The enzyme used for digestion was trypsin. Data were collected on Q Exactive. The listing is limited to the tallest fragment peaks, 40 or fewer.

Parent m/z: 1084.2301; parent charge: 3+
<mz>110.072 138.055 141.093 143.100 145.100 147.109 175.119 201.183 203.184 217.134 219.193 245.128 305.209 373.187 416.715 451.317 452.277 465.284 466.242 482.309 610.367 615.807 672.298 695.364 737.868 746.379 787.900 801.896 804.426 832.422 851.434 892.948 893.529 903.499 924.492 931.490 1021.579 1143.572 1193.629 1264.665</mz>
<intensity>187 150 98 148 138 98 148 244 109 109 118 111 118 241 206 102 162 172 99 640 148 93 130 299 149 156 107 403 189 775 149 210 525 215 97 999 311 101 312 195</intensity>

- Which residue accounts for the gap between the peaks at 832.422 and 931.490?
  The step is 99.068; valine (V) has residue mass 99.068 and matches it.

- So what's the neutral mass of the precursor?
  The calculation (m/z − 1.00728) × 3 returns 3249.668 Da.

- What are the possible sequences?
  [+304.2054]-FGGEHVPN[+0.9840]SPFQVTALAGDQPSVQPPLR
ID confidence: 98%
Other candidates: none

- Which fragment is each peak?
  175.119: y1, 482.309: y4, 610.367: y5, 893.529: y8, 1021.579: y9, 1193.629: y11, 1264.665: y12, 452.277: b1, 695.364: b4, 832.422: b5, 416.715: b5(2+), 931.490: b6, 1143.572: b8, 615.807: b9(2+), 737.868: b11(2+), 801.896: b12(2+), 851.434: b13(2+), 465.284: y4-17, 892.948: b14-18(2+), 804.426: a5, 903.499: a6, 217.134: int PF-28, 245.128: int PF, 373.187: int PFQ, 672.298: int PN[+0.9840]SPFQ, 110.072: H immonium

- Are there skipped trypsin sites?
  No missed cleavages.